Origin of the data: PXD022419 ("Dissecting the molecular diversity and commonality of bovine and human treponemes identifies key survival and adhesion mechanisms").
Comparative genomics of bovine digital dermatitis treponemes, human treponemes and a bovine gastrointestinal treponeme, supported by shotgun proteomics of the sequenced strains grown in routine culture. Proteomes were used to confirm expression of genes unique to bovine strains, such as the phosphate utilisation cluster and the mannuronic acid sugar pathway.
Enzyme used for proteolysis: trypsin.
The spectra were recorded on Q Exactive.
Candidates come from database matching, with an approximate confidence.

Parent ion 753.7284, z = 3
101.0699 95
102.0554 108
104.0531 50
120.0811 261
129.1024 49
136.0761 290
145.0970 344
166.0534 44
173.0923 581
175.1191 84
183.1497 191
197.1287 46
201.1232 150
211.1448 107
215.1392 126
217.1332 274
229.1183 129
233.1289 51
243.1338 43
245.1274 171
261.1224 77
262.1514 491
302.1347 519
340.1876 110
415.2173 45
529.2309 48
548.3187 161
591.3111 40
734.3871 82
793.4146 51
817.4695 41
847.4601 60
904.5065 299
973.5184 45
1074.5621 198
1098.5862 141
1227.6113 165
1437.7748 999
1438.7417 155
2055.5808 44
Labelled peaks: 175.1191 is y_1, 262.1514 is y_2, 591.3111 is y_5, 817.4695 is y_7, 904.5065 is y_8, 1098.5862 is y_10, 1227.6113 is y_11, 1437.7748 is y_13, 173.0923 is b_2, 302.1347 is b_3, 415.2173 is b_4, 245.1274 is y_2-NH3, 145.0970 is a_2, 183.1497 is int(PI-CO), 197.1287 is int(LT-H2O), 201.1232 is int(SI), 211.1448 is int(PI), 215.1392 is int(LT), 233.1289 is int(YP-CO), 243.1338 is int(EI), 261.1224 is int(YP), 340.1876 is int(PIE), 102.0554 is imm E, 120.0811 is imm F, 136.0761 is imm Y
Peptide candidates:
* TAEIYPFPIEGHSIILTDSR, confident
Modifications: none
Elemental formula: C103H159N25O32
Calculated monoisotopic mass: 2258.1583 Da
Bonds covered: 11 of 19
From protein: Galactokinase (TPE_1674, S6A474)
Residues: 213-232
Residues the ladder does not order: T1-A2, Y5-F7, P8-I9, G11-H12, L16-D18